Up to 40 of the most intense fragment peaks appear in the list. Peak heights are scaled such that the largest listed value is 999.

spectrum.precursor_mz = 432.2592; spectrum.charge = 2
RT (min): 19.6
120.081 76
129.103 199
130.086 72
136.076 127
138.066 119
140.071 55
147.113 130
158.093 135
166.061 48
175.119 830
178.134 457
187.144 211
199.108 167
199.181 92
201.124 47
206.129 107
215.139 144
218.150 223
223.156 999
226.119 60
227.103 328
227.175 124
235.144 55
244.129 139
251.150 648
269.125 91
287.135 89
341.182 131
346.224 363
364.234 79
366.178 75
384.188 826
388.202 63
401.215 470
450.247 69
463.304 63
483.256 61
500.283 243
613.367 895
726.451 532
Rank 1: HLLVPER
Posterior probability: 0.99
Alternative assignments: -
Modifications: none; Theoretical neutral mass: 862.5025 Da; Bond coverage: 5 of 6; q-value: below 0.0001; Source protein: Nuclear pore complex protein Nup214 (NUP214, P35658); Neutral mass: 862.504 Da; Order taken from the database: P5-E6
Peak annotations:
175.119: y1
401.215: y3
500.283: y4
613.367: y5
726.451: y6
251.150: b2
364.234: b3
463.304: b4
158.093: y1-NH3
287.135: y2-NH3
384.188: y3-NH3
483.256: y4-NH3
346.224: b3-H2O
223.156: a2
199.108: PE-CO internal
199.181: LL-CO internal
227.103: PE internal
227.175: LL internal

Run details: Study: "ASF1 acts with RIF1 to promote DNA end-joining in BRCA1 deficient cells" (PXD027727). The material is from Homo sapiens. Proteolysis was carried out with trypsin. Measured on Q Exactive HF (HCD).